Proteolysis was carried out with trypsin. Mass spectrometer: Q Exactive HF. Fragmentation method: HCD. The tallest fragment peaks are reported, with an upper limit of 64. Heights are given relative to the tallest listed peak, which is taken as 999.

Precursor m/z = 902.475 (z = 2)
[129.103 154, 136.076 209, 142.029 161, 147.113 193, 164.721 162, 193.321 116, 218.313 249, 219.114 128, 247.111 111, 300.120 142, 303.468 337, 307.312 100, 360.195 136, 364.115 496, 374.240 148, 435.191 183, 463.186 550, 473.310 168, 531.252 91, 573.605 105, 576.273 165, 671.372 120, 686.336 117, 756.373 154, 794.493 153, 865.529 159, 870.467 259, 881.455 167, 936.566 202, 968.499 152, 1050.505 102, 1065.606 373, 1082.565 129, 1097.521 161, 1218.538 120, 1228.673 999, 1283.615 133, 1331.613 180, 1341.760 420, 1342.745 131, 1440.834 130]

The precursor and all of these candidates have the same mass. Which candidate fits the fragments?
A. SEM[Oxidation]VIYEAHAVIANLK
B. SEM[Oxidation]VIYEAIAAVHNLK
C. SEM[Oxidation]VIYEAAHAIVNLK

C fits best. Matched b and y ions stand at 12 for A, 12 for B and 15 for C.

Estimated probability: 0.90
Annotation:
mz,ion
129.103,y1-H2O
136.076,immonium Y
147.113,y1
247.111,int(M[Oxidation]V)
300.120,b3-CH4SO
360.195,int(M[Oxidation]VI)
364.115,b3
374.240,y3
435.191,a4
463.186,b4
473.310,y4
576.273,b5
671.372,y12^2+
794.493,y7
865.529,y8
870.467,precursor-CH4SO^2+
936.566,y9
1065.606,y10
1218.538,b11
1228.673,y11
1341.760,y12
1440.834,y13